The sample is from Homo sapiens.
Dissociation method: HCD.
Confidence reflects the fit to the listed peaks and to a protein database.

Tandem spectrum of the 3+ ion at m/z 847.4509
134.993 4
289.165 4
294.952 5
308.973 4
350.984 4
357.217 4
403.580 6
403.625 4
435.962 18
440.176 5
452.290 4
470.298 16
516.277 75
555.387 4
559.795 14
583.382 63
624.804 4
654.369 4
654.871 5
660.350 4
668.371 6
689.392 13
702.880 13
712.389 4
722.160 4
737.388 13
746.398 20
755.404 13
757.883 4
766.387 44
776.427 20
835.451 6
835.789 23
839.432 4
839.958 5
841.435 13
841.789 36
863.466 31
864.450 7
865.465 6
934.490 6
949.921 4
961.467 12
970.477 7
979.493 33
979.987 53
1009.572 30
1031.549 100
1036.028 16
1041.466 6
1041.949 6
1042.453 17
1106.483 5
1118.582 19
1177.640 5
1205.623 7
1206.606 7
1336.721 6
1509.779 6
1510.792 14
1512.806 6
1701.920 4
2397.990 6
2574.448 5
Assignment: KDLILPNGGTPAGTSSPASSSSLLNR (almost certain, 99%)
Chemical formula: C107H182N32O39
Error: +2.6 ppm
Bond coverage: 14 of 25
Protein's organism: Homo sapiens
Observed mass: 2539.331 Da
Order not fixed by the main ion series: D2-L3, P6-T10, P11-A12, G13-T14, S21-L24, N25-R26
What each peak is:
m/z 289.17: y2+
m/z 357.22: b3+
m/z 452.29: b4-H2O+
m/z 470.30: b4+
m/z 516.28: y10++
m/z 555.39: a5+
m/z 559.80: y11++
m/z 583.38: b5+
m/z 668.37: b14++
m/z 689.39: y6+
m/z 702.88: b15-H2O++
m/z 746.40: b16-H2O++
m/z 755.40: b16++
m/z 757.88: y16-NH3++
m/z 766.39: y16++
m/z 776.43: y7+
m/z 839.43: b18++
m/z 841.44: prec-H2O+++
m/z 841.79: prec-NH3+++
m/z 863.47: y8+
m/z 934.49: y9+
m/z 961.47: b21-NH3++
m/z 970.48: y21-H2O++
m/z 979.49: y21++
m/z 979.99: y21++ isotope
m/z 1009.57: b10+
m/z 1031.55: y10+
m/z 1036.03: y22++
m/z 1118.58: y11+
m/z 1177.64: b12+
m/z 1205.62: y12+
m/z 1206.61: y25++
m/z 1509.78: b16+